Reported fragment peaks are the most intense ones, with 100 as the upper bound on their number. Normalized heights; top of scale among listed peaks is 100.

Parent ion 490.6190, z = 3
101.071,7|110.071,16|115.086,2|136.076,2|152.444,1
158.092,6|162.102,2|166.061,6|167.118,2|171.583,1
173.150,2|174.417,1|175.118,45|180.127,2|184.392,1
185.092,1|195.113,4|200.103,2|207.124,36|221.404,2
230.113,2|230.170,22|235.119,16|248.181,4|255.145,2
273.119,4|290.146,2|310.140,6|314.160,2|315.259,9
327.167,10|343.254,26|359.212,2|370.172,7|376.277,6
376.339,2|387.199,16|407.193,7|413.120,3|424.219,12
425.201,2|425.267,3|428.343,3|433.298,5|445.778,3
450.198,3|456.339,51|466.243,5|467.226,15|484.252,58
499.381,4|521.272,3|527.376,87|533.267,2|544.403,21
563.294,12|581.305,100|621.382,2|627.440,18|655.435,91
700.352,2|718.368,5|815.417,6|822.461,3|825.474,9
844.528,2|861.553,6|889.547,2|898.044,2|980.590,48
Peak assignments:
ion	m/z
y(1)	175.118
y(2)	290.146
y(3)	387.199
y(4)	484.252
y(5)	581.305
y(6)	718.368
y(7)	815.417
b(1)	343.254
b(2)	456.339
b(3)	527.376
b(4)	655.435
b(6)	889.547
y(1)-NH3	158.092
y(2)-NH3	273.119
y(3)-NH3	370.172
y(4)-H2O	466.243
y(4)-NH3	467.226
y(5)-H2O	563.294
y(6)-H2O	700.352
a(1)	315.259
a(2)	428.343
a(3)	499.381
a(4)	627.440
a(6)	861.553
internal PP-CO	167.118
internal PP	195.113
internal AQ	200.103
internal PH-CO	207.124
internal PH	235.119
internal PPD	310.140
internal PPPD	407.193
Imm-Q	101.071
Imm-H	110.071
tag ion	230.170
Candidate peptides:
  [TMT6plex]-LLAQPHPPPDR, 0.99
Share of listed intensity explained: 80% | Cleavages seen: 10 of 10 | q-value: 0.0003

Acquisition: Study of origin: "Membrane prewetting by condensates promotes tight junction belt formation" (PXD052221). The origin of the sample is Canis lupus familiaris. Sample conditions: strain: MDCK-II. Proteolysis was carried out with trypsin. The experiment used Orbitrap Fusion Lumos as its mass spectrometer.